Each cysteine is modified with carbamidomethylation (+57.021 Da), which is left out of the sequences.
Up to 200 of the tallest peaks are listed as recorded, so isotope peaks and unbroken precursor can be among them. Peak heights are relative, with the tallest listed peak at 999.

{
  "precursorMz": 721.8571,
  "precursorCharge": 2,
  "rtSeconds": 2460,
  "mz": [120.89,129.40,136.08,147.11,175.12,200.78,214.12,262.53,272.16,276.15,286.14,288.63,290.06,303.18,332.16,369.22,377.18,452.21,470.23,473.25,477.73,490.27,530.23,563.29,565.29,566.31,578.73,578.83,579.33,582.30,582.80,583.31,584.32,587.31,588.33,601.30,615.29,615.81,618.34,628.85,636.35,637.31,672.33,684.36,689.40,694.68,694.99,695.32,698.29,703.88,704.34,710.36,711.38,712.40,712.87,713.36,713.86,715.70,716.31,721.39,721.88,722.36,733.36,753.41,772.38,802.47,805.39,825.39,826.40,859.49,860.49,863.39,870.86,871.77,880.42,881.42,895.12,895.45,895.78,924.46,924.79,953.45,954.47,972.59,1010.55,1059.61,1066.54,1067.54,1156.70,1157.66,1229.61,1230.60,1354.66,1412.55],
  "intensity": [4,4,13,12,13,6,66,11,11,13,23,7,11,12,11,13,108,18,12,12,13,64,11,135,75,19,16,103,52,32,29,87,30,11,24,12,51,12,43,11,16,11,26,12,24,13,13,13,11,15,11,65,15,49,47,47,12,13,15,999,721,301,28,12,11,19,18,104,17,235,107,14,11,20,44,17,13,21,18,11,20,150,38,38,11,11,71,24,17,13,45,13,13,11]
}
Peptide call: VNYLQDFPYQR (confidence 0.99)
Chemical formula: C67H95N17O19
Monoisotopic mass: 1441.6990 Da
Mass error: +0.4 ppm
Share of listed intensity explained: 21%
Bonds covered: 9 of 10
Observed mass: 1441.700 Da
Order not fixed by the main ion series: P8-Y9
Ion assignments: y1 (175.12), y2 (303.18), y4 (563.29), y5 (710.36), y6 (825.39), y7 (953.45), y8 (1066.54), y9 (1229.61), y10 2+ (672.33), b2 (214.12), b3 (377.18), b4 (490.27), b6 (733.36), b7 (880.42), b5-NH3 (601.30), b7-NH3 (863.39), immonium Y (136.08), b7 isotope (881.42), y8 isotope (1067.54)

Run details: Experimental condition: run type: standard. Dissociation method: HCD. Origin: chemical peptide synthesis.